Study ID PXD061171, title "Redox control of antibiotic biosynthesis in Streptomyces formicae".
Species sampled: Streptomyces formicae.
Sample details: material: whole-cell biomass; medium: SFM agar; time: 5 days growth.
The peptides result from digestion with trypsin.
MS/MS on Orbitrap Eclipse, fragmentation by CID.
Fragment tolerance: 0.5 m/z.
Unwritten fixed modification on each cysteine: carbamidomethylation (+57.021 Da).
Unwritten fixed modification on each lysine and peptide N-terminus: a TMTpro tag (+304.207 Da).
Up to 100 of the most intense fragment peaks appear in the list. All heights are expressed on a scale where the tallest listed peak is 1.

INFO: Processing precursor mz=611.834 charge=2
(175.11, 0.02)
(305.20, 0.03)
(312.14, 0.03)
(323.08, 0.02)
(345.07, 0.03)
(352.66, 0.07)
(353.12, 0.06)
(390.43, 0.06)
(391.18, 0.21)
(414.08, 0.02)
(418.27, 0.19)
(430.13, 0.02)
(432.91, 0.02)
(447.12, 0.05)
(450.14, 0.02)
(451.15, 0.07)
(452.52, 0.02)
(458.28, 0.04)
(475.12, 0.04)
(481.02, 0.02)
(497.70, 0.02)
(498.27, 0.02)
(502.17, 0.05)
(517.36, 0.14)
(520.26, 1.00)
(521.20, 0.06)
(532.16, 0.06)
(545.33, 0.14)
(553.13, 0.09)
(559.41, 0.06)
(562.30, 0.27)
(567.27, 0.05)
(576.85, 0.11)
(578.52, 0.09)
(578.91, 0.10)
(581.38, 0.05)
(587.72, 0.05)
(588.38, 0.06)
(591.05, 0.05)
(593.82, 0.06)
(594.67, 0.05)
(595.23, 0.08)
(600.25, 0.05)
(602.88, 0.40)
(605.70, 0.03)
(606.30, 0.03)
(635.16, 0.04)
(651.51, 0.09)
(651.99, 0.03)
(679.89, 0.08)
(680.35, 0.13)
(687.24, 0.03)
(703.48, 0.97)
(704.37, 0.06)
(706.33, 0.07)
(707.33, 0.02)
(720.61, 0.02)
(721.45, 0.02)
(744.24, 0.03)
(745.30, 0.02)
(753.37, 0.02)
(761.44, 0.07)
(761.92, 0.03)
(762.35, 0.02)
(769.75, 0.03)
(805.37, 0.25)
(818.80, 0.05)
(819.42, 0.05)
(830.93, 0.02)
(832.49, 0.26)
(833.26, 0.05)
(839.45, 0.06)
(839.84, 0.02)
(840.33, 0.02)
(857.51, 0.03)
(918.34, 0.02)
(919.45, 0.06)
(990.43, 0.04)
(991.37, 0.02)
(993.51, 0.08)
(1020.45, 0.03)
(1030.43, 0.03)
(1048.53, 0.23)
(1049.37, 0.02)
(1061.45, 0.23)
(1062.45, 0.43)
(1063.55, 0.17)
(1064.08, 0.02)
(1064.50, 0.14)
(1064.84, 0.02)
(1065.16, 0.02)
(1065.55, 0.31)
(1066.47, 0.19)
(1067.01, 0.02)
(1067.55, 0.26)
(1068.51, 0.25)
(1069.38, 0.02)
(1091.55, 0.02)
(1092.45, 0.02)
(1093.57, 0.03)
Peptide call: LVADESER [0.99]
Mods: only the fixed ones
Elemental formula: C45[13C]7H88N12[15N]2O19
Monoisotopic mass: 1221.6526 Da
Matched intensity: 43%
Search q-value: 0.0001
Protein's organism: Streptomyces formicae
Observed mass: 1221.653 Da
Ion assignments:
  175.11 y1
  391.18 y3
  418.27 b1
  502.17 y4-H2O
  517.36 b2
  520.26 y4
  521.20 y4 13C
  588.38 b3
  602.88 prec-H2O++
  703.48 b4
  704.37 b4 13C
  706.33 y6
  707.33 y6 13C
  805.37 y7
  832.49 b5
  919.45 b6
  1048.53 b7
  1049.37 b7 13C